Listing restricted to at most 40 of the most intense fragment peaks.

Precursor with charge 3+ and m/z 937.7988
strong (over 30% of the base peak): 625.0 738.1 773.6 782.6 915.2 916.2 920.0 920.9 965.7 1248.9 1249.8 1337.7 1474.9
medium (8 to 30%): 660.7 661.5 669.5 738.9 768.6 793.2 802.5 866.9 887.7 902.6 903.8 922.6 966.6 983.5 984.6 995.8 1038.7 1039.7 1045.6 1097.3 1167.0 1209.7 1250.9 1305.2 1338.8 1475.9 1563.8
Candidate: SHEFGPINTPEQPEPLSEVSGVLYGK
Estimated probability: 90%
Mods: none | Theoretical neutral mass: 2810.3763 Da | Precursor mass error: -0.6 ppm | Share of listed intensity explained: 67% | Bonds covered: 10 of 25 | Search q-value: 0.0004 | Precursor neutral mass: 2810.375 Da | Stretches of unproven order: S1-I7, P13-E14, P15-L16, S17-E18, V19-V22, L23-K26
What each peak is:
  1038.7 y10
  1248.9 y12
  625.0 y12 2+
  1474.9 y14
  738.1 y14 2+
  866.9 y16 2+
  915.2 y17 2+
  965.7 y18 2+
  768.6 b7
  983.5 b9
  1209.7 b11
  1337.7 b12
  669.5 b12 2+
  1563.8 b14
  782.6 b14 2+
  887.7 b16 2+
  995.8 b18 2+
  1167.0 b22 2+
  793.2 y15-H2O 2+
  773.6 b14-H2O 2+
  984.6 b9 iso1
  1039.7 y10 iso1
  1249.8 y12 iso1
  1338.8 b12 iso1
  1475.9 y14 iso1

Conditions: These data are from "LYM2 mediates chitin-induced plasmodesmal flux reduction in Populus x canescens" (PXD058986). The sample material stems from Populus tremula x Populus alba. Digestion was done with trypsin. The instrument used was LTQ Orbitrap Velos. Fragment m/z values are accurate only to about 0.5.